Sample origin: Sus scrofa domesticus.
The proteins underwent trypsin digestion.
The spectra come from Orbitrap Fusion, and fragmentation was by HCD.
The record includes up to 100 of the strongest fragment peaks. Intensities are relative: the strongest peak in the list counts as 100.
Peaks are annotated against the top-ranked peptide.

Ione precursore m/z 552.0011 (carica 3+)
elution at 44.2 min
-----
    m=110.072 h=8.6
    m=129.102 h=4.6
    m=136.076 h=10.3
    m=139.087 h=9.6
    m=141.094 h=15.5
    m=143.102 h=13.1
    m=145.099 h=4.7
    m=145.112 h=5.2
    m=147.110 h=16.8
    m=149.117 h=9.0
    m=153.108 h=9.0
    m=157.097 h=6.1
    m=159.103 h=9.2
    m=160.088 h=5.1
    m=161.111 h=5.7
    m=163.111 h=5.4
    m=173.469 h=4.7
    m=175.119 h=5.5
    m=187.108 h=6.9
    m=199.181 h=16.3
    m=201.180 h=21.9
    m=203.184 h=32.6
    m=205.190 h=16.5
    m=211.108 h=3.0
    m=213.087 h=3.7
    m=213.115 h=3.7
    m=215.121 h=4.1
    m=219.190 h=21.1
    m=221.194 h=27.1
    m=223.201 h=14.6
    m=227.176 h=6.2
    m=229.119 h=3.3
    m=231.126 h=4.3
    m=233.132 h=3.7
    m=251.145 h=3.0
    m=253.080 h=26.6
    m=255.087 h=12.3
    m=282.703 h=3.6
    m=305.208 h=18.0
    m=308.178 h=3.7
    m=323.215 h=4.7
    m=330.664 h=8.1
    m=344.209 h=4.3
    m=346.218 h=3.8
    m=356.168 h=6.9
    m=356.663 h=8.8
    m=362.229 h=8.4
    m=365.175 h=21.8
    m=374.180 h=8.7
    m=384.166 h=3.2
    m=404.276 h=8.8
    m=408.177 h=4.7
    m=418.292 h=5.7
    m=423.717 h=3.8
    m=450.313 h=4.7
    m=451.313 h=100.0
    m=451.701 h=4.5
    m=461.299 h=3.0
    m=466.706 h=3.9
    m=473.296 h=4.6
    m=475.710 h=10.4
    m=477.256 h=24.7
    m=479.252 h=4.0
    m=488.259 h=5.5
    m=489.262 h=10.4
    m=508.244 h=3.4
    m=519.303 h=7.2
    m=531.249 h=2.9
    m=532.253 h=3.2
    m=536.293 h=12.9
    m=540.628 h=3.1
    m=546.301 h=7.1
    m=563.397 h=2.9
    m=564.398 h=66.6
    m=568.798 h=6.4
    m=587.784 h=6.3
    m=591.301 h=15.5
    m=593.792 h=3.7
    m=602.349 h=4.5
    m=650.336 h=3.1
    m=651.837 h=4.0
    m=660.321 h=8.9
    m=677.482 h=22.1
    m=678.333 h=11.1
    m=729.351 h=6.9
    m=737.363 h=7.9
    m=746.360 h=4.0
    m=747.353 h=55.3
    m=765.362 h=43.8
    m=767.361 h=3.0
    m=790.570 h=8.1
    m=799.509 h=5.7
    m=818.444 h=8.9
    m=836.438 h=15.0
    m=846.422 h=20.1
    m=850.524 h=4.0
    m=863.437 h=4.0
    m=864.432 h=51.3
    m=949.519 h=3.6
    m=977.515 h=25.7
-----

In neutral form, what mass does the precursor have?
The expression (m/z − 1.00728) × 3 evaluates to 1652.981 Da.

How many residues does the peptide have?
A total of 10 residues.

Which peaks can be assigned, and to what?
mz,ion
451.313,y1
564.398,y2
282.703,y2²⁺
677.482,y3
790.570,y4
362.229,b1
477.256,b2
591.301,b3
678.333,b4
765.362,b5
864.432,b6
977.515,b7
660.321,b4-H2O
747.353,b5-H2O
846.422,b6-H2O
650.336,a4
737.363,a5
836.438,a6
949.519,a7
187.108,int SV
199.181,int LI-CO
227.176,int LI
305.208,whole tag

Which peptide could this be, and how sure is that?
[iTRAQ8plex]-GDNSSVLIIK[iTRAQ8plex]
ID confidence: firm, 99%

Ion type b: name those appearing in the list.
b1, b2, b3, b4, b5, b6 and b7.